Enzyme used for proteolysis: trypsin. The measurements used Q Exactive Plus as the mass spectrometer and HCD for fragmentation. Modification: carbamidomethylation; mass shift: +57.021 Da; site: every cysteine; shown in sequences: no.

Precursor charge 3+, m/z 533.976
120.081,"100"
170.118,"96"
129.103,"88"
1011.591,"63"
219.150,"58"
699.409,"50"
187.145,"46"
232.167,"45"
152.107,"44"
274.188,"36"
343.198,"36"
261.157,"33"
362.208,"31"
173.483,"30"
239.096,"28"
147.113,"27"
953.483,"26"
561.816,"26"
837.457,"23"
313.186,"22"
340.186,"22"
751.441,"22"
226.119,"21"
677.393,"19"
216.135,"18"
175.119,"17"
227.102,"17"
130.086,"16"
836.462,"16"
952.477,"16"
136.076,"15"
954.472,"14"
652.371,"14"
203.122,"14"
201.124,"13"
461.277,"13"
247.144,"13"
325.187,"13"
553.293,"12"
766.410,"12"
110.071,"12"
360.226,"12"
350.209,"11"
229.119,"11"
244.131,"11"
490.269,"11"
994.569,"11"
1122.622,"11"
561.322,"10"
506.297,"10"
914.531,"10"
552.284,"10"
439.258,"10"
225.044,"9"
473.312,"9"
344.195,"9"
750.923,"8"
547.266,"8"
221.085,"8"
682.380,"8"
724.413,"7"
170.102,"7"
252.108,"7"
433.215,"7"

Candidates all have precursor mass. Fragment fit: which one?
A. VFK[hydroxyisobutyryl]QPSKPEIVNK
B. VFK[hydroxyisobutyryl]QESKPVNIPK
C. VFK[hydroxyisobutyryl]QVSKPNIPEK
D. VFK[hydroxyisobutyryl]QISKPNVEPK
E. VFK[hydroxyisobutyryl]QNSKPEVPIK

Option A: VFK[hydroxyisobutyryl]QPSKPEIVNK. Matching b and y ions: 13 for A, 7 for B, 7 for C, 7 for D and 7 for E.

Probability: 0.90
Labelled peaks: 120.081 (imm(F)), 129.103 (y(1)-18), 130.086 (y(1)-17), 147.113 (y(1)), 219.150 (a(2)), 244.131 (y(2)-17), 247.144 (b(2)), 261.157 (y(2)), 313.186 (internal PSK), 340.186 (internal PEI), 343.198 (y(3)-17), 350.209 (y(6)(2+)), 360.226 (y(3)), 439.258 (internal PEIV), 461.277 (b(3)), 473.312 (y(4)), 490.269 (internal FK[hydroxyisobutyryl]Q), 506.297 (y(9)(2+)), 561.322 (y(10)-18(2+)), 561.816 (y(10)-17(2+)), 652.371 (internal PSKPEI), 677.393 (y(11)(2+)), 682.380 (y(6)-17), 699.409 (y(6)), 750.923 (y(12)(2+)), 914.531 (y(8)), 994.569 (y(9)-17), 1011.591 (y(9)), 1122.622 (y(10)-17)